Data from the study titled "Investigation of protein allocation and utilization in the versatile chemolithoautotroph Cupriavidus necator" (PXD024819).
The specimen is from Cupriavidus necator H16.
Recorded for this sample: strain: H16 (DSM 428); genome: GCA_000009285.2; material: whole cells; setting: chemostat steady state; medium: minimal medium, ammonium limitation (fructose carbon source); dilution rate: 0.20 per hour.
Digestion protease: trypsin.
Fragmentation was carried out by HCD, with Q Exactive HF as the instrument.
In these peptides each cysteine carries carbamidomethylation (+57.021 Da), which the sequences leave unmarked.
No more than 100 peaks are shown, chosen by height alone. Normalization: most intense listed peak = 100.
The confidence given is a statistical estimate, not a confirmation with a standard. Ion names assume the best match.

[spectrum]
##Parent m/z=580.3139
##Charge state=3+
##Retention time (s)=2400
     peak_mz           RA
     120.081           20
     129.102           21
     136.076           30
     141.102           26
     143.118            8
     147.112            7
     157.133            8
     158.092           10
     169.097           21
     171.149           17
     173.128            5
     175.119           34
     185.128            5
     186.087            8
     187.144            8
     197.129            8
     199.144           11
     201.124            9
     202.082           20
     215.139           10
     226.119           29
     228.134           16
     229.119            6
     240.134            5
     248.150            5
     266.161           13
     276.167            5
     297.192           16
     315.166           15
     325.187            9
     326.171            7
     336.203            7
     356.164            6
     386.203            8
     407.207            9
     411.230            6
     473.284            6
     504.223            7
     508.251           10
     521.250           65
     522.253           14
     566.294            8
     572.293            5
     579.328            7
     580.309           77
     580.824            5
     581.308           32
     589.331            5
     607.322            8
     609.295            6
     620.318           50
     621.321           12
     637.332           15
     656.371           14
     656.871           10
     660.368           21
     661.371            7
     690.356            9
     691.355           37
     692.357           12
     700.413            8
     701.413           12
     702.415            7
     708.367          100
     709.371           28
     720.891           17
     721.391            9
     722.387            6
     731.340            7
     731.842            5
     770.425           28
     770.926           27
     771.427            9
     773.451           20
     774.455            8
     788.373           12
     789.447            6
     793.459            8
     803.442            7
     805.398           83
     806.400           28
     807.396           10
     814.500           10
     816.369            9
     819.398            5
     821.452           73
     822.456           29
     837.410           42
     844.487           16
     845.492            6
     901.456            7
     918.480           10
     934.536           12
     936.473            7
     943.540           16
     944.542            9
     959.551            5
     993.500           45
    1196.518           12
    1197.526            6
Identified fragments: {"175.119": "y1", "276.167": "y2", "407.207": "y3", "521.250": "y4", "620.318": "y5", "691.355": "y6", "805.398": "y7", "918.480": "y8", "199.144": "b2", "336.203": "b3", "566.294": "b5", "637.332": "b6", "708.367": "b7", "821.452": "b8", "411.230": "b8^2+", "934.536": "b9", "158.092": "y1-17", "504.223": "y4-17", "788.373": "y7-17", "901.456": "y8-17", "690.356": "b7-18", "803.442": "b8-18", "171.149": "a2", "793.459": "a8", "157.133": "int(AL-28)", "185.128": "int(AL)", "186.087": "int(NA)", "228.134": "int(IN)", "522.253": "y4 13C", "621.321": "y5 13C", "692.357": "y6 13C", "709.371": "b7 13C", "806.400": "y7 13C", "807.396": "y7 13C2", "822.456": "b8 13C"}
Assignment: VVHTEAALINAVNMTR [0.99]
PTMs: none
Precursor error: +0.2 ppm
Bonds covered: 13 of 15
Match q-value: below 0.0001
Protein: Biotin carboxylase (accC2, Q0K6X4)
Taxon: Cupriavidus necator
Order not shown by the fragments: T4-E5